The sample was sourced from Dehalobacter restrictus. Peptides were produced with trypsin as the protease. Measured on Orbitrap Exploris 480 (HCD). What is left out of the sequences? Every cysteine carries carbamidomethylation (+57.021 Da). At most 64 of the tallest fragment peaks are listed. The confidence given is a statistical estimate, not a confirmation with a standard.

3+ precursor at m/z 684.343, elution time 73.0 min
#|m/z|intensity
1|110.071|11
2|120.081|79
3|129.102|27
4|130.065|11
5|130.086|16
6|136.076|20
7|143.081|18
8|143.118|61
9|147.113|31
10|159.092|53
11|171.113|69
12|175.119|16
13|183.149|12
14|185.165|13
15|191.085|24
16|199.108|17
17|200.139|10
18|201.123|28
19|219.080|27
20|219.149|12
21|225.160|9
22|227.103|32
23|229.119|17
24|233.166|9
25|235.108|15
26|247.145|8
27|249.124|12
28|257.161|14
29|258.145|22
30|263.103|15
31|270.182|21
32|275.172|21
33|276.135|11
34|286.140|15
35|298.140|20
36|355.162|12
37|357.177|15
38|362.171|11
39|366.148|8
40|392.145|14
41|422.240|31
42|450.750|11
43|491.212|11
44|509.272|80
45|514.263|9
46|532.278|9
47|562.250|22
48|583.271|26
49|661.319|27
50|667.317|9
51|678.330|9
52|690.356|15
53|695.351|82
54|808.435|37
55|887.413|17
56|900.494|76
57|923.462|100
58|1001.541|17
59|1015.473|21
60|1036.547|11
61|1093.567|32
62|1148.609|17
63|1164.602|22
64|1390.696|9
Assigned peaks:
ion	m/z
y1	147.113
y2	275.172
y3	422.240
y4	509.272
y5	695.351
y6	808.435
y7	923.462
y8	1036.547
y9	1093.567
y10	1164.602
y12	1390.696
b2	171.113
b3	270.182
b5	532.278
b6	661.319
b8	887.413
b10	1015.473
y1-H2O	129.102
y1-NH3	130.086
y2-H2O	257.161
y2-NH3	258.145
b5-H2O	514.263
a2	143.118
int EP-CO	199.108
int ID-CO	201.123
int VF-CO	219.149
int EP	227.103
int ID	229.119
int SF	235.108
int VF	247.145
int FD	263.103
int FQ	276.135
int GID	286.140
int PEA	298.140
int PEAG	355.162
int AGID	357.177
int VFD	362.171
int FDE	392.145
int VFDE	491.212
int PEAGID	583.271
imm F	120.081
imm W	159.092
Likeliest peptide: VAVFDEPEAGIDLWSFQK
Match confidence: near certain, 99%
Molecular formula: C96H139N21O29
Explained intensity: 76%
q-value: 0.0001
Measured neutral mass: 2050.007 Da
Order not fixed by the main ion series: V1-A2, F4-D5, P7-E8